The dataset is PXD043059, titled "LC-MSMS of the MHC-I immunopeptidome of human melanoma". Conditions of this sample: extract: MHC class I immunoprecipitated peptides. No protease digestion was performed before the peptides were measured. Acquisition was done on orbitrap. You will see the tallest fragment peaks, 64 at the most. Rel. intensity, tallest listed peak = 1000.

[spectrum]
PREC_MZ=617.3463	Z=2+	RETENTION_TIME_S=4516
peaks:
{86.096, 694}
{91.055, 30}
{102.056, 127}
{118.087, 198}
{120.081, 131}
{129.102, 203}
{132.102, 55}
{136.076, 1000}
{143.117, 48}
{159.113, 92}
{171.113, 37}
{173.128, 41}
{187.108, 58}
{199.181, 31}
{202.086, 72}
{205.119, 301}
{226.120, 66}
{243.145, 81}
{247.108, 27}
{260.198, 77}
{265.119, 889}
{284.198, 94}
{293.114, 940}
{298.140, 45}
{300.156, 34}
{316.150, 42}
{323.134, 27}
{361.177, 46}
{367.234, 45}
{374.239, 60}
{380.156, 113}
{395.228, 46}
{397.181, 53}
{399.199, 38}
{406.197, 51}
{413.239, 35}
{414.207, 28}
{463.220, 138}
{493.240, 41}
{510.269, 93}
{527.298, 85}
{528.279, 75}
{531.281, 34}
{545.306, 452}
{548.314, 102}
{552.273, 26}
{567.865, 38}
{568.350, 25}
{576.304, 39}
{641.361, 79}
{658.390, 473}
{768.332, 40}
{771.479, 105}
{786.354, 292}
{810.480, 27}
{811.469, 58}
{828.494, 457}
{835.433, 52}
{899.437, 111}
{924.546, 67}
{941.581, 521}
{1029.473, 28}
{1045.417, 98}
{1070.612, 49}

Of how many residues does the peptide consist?
A total of 11 residues.

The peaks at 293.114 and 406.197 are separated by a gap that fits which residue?
That is a gap of 113.083, so it matches leucine or isoleucine (L/I) (residue mass 113.084).

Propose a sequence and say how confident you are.
1) YELGIIGNNKI	confident

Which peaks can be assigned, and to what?
132.102: y1 +I
260.198: y2 +K
374.239: y3 +N
545.306: y5 +GN
658.390: y6 +I
771.479: y7 +I
828.494: y8 +G
941.581: y9 +L
293.114: b2 +YE
406.197: b3 +L
463.220: b4 +G
576.304: b5 +I
528.279: y5-NH3
641.361: y6-NH3
811.469: y8-NH3
924.546: y9-NH3
527.298: y10-NH3++
265.119: a2
143.117: int(LG-CO)
171.113: int(LG)
243.145: int(NK)
284.198: int(LGI)
300.156: int(ELG)
399.199: int(IGNN)
413.239: int(ELGI)
414.207: int(GNNK)
86.096: imm(L/I)
102.056: imm(E)
136.076: imm(Y)

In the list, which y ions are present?
y1, y2, y3, y5, y6, y7, y8 and y9.

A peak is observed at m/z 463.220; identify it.
At m/z 463.220 the ion is b4, which denotes the first 4 residues (YELG), charge 1+.